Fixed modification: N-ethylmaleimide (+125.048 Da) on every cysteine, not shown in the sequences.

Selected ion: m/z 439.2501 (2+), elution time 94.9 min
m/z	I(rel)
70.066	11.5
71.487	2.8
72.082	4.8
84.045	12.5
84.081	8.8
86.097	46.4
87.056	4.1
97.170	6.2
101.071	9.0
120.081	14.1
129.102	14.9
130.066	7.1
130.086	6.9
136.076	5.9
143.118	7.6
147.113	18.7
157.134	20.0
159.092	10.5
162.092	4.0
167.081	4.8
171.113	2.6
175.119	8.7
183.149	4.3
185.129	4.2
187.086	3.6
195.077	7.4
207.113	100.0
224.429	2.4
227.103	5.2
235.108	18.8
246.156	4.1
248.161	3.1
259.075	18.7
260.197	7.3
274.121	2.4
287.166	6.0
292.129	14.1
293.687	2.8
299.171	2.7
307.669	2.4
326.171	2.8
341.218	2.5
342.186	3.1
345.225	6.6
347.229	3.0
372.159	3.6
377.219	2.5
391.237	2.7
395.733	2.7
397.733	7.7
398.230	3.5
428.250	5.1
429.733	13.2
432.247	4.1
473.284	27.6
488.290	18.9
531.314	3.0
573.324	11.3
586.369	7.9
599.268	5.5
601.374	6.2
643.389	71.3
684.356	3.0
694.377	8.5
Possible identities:
1) SFGIQVAR (99%)
Calculated mass: 876.4818 Da
Backbone bonds with an ion: 7 of 7
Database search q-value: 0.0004
Order not fixed by the main ion series: none
Ions assigned:
- 72.08: imm V
- 84.05: imm Q-NH3
- 86.10: imm L/I
- 101.07: imm Q
- 120.08: imm F
- 143.12: int GI-CO
- 171.11: int GI
- 175.12: y1
- 207.11: a2
- 235.11: b2
- 246.16: y2
- 274.12: b3-H2O
- 292.13: b3
- 293.69: y5^2
- 299.17: int GIQ
- 341.22: int IQV
- 345.23: y3
- 395.73: y7^2
- 473.28: y4
- 586.37: y5
- 643.39: y6

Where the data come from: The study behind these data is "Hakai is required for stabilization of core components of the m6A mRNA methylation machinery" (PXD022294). Taxonomy: Drosophila melanogaster. Sample details: strain: S2R+; material: cells; genotype: control knockdown (lacZ dsRNA). The sample was digested using trypsin. The peptide ions were fragmented by HCD; the mass spectrometer was Q Exactive Plus.